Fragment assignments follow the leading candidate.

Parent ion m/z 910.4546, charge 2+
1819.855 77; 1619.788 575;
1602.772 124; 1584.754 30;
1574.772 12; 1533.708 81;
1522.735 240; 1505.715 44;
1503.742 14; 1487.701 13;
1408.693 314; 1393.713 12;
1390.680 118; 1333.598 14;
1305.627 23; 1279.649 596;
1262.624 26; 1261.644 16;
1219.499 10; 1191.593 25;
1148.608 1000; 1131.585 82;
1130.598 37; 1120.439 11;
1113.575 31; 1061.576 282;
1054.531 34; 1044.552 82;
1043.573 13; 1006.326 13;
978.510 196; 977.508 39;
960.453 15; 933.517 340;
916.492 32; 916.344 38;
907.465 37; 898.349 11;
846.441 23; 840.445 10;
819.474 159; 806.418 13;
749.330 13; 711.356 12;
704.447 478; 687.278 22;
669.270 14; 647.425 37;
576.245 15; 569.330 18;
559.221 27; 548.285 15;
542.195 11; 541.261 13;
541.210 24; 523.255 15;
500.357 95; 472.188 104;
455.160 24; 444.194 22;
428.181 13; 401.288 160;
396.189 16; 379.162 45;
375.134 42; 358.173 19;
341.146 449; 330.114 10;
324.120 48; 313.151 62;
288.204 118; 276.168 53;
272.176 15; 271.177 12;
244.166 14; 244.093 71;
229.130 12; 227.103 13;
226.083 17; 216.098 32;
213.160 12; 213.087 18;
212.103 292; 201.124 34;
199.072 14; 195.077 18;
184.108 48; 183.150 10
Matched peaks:
* 1148.61 = y10
* 1279.65 = y11
* 1619.79 = y14
* 704.45 = y6
* 341.15 = internal PNE
* 933.52 = y8
* 1408.69 = y12
* 212.10 = internal PN
* 1061.58 = y9
* 1522.74 = y13
* 401.29 = y3
* 819.47 = y7
* 1602.77 = y14-NH3
* 1390.68 = y12-H2O
* 288.20 = y2
* 472.19 = internal PNEM
* 500.36 = y4
* 1044.55 = y9-NH3
* 1131.59 = y10-NH3
* 244.09 = internal NE
* 184.11 = internal PN-CO
* 1505.72 = y13-NH3
* 375.13 = internal NEM
* 1130.60 = y10-H2O
* 647.43 = y5
* 201.12 = b2
* 916.49 = y8-NH3
* 216.10 = internal SQ
* 559.22 = internal PNEMS
* 1262.62 = y11-NH3
* 687.28 = internal PNEMSQ
* 226.08 = internal NE-H2O
* 1261.64 = y11-H2O
* 523.26 = b5-H2O
* 1043.57 = y9-H2O
* 541.26 = b5
* 271.18 = y2-NH3
* 213.16 = internal VI
Candidate sequences:
1. SLPNEMSQNDGFVIIR (firm)
PTMs: none | Formula: C78H126N22O26S | Error: +0.7 ppm | Matched intensity: 82% | Protein match: DNA-directed RNA polymerase III subunit RPC1 (RPO31, P04051) | Order not fixed by the main ion series: S1-L2, I15-R16

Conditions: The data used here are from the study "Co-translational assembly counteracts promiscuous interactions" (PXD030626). The sample material stems from Saccharomyces cerevisiae. Experimental condition: material: affinity pull-down eluate. Digestion was done with trypsin. The instrument in this experiment was Orbitrap Fusion Lumos. Peaks come from MaxQuant's processed lists, in which most multiply charged fragments are given as 1+.